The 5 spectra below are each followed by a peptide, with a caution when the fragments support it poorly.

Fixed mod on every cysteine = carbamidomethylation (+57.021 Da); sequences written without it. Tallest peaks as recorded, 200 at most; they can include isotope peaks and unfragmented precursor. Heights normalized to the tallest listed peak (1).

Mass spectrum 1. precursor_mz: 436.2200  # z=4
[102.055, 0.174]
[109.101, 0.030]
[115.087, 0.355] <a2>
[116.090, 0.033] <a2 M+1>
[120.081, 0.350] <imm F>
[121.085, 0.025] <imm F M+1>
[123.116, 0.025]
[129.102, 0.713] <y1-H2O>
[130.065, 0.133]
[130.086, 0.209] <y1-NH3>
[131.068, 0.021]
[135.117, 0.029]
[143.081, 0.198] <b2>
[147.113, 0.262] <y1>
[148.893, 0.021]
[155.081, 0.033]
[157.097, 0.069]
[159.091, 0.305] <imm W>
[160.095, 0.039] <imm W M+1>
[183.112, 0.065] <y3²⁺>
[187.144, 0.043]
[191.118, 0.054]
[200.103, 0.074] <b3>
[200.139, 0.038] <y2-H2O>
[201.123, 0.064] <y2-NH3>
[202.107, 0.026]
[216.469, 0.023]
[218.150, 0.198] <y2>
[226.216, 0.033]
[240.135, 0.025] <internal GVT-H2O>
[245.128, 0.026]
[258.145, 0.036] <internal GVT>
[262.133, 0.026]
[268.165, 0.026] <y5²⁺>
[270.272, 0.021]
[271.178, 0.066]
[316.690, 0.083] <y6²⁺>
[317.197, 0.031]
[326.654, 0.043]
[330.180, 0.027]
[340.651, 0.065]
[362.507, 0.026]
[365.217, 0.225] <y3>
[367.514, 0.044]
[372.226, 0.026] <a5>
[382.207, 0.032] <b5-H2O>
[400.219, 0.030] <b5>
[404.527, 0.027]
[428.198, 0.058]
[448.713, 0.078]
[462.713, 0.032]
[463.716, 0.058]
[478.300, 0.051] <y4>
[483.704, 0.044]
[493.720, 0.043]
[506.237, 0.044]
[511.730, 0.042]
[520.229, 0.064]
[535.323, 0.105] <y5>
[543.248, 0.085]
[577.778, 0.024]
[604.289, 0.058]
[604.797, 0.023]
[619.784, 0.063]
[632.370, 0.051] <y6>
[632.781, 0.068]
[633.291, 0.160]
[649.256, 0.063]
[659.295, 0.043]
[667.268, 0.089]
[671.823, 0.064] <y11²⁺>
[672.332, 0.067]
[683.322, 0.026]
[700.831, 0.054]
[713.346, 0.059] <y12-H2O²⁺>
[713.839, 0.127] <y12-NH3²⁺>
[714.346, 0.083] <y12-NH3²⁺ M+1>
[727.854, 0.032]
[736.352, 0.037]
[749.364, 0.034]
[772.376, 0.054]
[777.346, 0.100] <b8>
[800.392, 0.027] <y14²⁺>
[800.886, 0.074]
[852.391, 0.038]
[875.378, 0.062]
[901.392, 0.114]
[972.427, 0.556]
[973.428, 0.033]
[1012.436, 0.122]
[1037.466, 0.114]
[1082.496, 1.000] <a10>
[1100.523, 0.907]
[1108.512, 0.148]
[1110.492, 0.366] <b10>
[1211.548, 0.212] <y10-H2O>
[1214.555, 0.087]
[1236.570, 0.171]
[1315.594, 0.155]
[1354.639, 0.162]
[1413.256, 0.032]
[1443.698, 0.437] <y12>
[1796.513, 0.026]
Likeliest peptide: AAGVTIEPFWPGLFAK with a calcium ion in place of two protons (+37.947 Da); the site is not settled, probability 90%
Protein: Large ribosomal subunit protein P1 (rplp1, Q6P5K5)
Location: 34-49
Precursor neutral mass: 1740.851 Da

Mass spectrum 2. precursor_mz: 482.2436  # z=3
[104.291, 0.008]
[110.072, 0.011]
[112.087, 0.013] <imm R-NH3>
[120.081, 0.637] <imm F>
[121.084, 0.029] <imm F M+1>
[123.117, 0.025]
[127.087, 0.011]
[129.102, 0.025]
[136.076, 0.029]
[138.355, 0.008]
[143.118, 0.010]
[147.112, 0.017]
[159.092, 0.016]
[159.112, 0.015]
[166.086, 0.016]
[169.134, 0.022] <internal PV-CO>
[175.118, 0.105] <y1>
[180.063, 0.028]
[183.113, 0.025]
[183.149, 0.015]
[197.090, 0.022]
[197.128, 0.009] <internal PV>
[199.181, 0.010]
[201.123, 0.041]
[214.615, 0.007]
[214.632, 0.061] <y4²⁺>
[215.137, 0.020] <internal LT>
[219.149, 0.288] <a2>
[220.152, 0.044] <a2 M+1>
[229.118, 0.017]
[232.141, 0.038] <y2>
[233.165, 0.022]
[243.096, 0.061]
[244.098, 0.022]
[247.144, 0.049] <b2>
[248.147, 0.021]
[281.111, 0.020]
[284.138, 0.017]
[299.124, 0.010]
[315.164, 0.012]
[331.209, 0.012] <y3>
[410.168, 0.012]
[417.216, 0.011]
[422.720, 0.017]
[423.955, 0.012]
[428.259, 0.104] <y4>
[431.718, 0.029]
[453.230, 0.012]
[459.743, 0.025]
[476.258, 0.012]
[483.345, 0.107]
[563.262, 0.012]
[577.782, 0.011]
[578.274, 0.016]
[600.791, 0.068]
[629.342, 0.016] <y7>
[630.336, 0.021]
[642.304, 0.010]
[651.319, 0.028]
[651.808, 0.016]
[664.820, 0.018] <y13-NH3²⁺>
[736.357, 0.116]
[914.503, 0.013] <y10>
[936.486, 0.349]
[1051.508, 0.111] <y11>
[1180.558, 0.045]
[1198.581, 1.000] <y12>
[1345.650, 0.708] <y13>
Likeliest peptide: VFFDLTAGGSPVGR with a sodium ion in place of a proton (+21.982 Da) (unlocalised), probability 90%
Protein: Peptidyl-prolyl cis-trans isomerase (ppiaa, A0A8M1PHT1)
Location: 6-19
Precursor neutral mass: 1443.709 Da

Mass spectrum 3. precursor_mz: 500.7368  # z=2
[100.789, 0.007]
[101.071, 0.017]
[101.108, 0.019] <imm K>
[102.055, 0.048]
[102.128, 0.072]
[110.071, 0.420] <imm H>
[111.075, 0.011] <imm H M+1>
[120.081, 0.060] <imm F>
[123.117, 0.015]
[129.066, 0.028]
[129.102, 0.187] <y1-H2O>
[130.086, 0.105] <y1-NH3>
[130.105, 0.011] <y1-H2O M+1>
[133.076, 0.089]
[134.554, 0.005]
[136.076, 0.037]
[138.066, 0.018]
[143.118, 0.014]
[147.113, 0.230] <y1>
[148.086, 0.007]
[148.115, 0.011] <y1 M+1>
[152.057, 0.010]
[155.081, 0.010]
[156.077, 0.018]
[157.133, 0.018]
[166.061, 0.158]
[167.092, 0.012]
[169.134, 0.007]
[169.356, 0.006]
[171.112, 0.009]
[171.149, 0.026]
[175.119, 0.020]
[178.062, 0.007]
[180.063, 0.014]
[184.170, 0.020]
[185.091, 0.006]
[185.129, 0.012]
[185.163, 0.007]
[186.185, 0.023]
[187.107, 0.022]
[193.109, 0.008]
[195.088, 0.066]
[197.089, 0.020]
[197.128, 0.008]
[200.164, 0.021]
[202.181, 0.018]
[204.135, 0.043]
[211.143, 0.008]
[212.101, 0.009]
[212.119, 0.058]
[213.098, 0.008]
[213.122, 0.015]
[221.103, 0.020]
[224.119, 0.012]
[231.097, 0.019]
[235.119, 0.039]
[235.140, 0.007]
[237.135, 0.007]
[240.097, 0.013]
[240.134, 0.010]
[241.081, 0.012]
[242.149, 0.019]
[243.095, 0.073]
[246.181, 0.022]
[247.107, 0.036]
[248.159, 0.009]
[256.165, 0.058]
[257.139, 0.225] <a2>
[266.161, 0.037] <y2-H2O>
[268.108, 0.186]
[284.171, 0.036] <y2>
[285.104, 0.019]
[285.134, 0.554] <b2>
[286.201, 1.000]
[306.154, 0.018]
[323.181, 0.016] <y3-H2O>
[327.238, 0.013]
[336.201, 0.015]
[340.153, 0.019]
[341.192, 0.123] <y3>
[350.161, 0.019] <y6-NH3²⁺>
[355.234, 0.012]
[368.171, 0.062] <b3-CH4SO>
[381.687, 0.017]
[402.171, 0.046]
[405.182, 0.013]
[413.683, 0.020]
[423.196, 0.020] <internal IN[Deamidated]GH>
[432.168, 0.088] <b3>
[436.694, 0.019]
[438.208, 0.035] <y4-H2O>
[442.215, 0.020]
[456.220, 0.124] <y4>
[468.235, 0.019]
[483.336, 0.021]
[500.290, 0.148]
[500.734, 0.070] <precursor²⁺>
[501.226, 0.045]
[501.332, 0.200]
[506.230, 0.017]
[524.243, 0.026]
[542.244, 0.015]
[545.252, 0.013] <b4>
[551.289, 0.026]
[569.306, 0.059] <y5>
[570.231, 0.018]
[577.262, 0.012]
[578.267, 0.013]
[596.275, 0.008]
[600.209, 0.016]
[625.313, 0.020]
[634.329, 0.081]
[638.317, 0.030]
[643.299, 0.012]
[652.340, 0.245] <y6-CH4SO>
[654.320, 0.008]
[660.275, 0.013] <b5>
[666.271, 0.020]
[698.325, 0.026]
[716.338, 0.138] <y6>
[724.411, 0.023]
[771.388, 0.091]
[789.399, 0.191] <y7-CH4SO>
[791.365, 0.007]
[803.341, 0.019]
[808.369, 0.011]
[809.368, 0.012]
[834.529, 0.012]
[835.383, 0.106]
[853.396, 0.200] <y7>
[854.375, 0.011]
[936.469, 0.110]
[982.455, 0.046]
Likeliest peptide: FHM[Oxidation]IN[Deamidated]GHK, probability 99%
PTMs: oxidation on M3 and deamidation on N5
Formula: C44H65N13O12S
Theoretical neutral mass: 999.4596 Da
Precursor neutral mass: 999.459 Da

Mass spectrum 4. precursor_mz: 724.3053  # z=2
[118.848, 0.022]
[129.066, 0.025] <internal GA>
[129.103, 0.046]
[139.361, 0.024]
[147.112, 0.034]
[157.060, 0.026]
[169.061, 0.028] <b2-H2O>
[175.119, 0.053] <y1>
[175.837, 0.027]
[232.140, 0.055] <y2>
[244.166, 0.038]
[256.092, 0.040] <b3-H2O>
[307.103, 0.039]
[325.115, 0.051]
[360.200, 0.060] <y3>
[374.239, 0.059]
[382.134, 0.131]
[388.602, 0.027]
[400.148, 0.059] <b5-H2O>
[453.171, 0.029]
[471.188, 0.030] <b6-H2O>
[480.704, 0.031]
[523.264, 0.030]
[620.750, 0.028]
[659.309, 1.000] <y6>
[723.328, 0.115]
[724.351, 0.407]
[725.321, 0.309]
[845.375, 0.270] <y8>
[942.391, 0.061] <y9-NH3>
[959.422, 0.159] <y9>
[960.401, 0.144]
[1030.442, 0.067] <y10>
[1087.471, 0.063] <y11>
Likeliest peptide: EGSSGANGEP[Oxidation]GEQGR, probability 70%; none of these, probability 30%
Precursor neutral mass: 1446.596 Da

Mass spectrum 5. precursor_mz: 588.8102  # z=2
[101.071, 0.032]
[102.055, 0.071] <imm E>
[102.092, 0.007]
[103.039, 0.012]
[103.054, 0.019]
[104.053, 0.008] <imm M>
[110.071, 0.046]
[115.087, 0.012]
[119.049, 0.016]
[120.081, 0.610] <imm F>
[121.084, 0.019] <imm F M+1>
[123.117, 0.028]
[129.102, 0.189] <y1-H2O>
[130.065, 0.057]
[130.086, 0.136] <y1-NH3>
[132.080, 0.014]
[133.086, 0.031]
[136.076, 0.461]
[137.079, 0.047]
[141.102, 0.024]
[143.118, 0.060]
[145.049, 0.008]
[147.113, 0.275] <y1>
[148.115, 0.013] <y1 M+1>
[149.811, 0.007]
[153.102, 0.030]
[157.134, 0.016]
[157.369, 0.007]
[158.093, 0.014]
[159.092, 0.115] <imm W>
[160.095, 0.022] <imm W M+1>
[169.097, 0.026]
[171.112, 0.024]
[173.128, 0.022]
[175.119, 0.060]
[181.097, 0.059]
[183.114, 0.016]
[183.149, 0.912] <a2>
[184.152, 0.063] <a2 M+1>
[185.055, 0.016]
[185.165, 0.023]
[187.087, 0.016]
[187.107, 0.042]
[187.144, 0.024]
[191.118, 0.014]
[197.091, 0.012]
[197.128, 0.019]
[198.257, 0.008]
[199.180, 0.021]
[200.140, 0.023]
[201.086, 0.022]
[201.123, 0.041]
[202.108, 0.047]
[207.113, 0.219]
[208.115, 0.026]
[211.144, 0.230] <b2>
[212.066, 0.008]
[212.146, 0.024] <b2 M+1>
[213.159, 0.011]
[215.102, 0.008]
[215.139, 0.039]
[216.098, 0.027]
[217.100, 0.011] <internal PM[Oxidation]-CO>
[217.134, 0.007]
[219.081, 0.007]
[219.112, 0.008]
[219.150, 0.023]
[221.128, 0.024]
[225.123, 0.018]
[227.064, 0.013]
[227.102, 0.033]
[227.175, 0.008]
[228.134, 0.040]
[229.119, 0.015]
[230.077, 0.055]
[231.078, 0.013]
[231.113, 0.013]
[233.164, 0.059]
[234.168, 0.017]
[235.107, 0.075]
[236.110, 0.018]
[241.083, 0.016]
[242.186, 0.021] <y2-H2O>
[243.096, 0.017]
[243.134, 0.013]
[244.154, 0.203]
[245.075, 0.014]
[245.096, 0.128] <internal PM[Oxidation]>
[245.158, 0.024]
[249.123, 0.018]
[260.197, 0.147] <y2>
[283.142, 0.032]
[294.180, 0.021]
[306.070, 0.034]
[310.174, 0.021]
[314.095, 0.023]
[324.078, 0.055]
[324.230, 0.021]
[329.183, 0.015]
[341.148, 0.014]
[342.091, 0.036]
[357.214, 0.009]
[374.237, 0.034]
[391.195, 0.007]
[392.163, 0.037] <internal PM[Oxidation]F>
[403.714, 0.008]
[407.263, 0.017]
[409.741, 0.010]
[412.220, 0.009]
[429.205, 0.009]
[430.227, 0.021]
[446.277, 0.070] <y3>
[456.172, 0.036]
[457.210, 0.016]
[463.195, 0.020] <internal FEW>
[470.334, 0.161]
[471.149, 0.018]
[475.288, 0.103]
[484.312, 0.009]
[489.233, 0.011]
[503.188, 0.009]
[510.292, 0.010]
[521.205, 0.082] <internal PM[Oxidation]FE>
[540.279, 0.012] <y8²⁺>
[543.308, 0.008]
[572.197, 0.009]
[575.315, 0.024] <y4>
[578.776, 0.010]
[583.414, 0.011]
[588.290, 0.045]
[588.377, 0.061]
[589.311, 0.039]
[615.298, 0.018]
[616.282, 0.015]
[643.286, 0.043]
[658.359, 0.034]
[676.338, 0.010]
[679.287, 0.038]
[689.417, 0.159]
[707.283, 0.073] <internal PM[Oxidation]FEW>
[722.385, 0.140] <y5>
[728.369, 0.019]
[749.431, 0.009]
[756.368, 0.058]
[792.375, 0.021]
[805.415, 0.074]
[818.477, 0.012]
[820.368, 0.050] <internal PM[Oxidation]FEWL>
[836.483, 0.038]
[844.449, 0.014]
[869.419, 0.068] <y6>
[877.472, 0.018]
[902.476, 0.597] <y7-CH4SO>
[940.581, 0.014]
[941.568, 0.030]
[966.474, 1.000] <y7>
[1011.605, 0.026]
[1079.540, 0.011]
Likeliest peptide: PLPM[Oxidation]FEWLK, probability 98%
PTMs: oxidation on M4
Formula: C58H85N11O13S
Theoretical neutral mass: 1175.6049 Da
Protein: Titin isoform X1 (ttn.1, A0AC58GHJ4)
Location: 21243-21251
Precursor neutral mass: 1175.606 Da

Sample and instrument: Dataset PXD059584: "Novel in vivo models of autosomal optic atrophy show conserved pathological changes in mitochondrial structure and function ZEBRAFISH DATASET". The sample was obtained from Danio rerio. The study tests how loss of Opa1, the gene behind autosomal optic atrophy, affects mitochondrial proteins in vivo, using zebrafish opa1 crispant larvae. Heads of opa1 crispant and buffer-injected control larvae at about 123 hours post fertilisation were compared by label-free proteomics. The protein sample was treated with trypsin for digestion. For these measurements the instrument was Q Exactive. Peaks come from MaxQuant's processed lists, in which most multiply charged fragments are given as 1+.